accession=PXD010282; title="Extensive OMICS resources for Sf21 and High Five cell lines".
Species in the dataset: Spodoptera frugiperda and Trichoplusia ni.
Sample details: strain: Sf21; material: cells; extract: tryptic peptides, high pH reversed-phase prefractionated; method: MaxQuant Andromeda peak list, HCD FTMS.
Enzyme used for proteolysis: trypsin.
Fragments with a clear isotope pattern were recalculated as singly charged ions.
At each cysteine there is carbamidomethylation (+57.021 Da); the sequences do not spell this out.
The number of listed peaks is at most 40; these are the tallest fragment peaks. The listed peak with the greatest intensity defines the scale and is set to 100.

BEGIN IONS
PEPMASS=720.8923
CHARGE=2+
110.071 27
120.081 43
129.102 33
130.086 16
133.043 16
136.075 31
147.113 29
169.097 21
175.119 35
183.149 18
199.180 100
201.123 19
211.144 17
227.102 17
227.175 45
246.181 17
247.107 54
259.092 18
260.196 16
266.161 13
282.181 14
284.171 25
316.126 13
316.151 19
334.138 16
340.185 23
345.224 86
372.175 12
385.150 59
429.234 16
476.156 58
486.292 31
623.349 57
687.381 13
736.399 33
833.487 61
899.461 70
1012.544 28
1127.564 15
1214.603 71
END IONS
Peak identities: 136.075 imm Y, 175.119 y1, 199.180 a2, 201.123 internal-LS, 227.175 b2, 316.151 internal-LSD, 345.224 y3, 429.234 b4, 736.399 y6, 899.461 y7, 1012.544 y8, 1127.564 y9, 1214.603 y10
Candidate sequences:
#1 LLSDIYLYDGLR (confidence 0.99)
Formula: C67H105N15O20; Monoisotopic mass: 1439.7660 Da; Precursor mass error: +2.8 ppm; Backbone bonds with an ion: 7 of 11; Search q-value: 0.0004; Observed mass: 1439.770 Da